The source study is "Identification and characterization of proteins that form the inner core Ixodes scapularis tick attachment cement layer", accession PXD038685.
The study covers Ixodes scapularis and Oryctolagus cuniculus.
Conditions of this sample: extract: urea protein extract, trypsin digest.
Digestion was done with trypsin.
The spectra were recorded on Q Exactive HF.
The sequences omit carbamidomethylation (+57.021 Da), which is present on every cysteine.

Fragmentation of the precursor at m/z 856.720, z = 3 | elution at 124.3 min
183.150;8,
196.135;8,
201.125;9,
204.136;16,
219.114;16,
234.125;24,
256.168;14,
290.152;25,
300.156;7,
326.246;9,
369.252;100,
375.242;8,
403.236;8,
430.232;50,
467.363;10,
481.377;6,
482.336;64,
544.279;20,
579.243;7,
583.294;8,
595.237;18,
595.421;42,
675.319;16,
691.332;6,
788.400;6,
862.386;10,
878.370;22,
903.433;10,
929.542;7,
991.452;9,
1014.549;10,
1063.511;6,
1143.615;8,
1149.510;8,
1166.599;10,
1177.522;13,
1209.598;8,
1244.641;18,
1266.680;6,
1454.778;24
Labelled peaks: y2 = 204.136; int LAD = 300.156; y4 = 430.232; y5 = 544.279; int PWLAD = 583.294; b4 = 595.237; y6 = 675.319; y7 = 788.400; b6 = 878.370; y8 = 903.433; b7 = 991.452; y10 = 1149.510; b9 = 1177.522
Best candidate: HM[+15.9949]YFPWLADIEDMDIMNPEGK (confident, 98%)
PTMs: oxidation on M2
Chemical formula: C115H166N26O35S3
Matched intensity: 30%
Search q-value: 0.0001
Protein match: Putative vitellogenin-1 (A0A4D5RFE2)
Position in protein: 872-892
Species: Ixodes scapularis
Precursor neutral mass: 2567.138 Da
Stretches of unproven order: H1-F4, P5-W6, A8-D9, I10-E11, D12-M13, P18-E19, G20-K21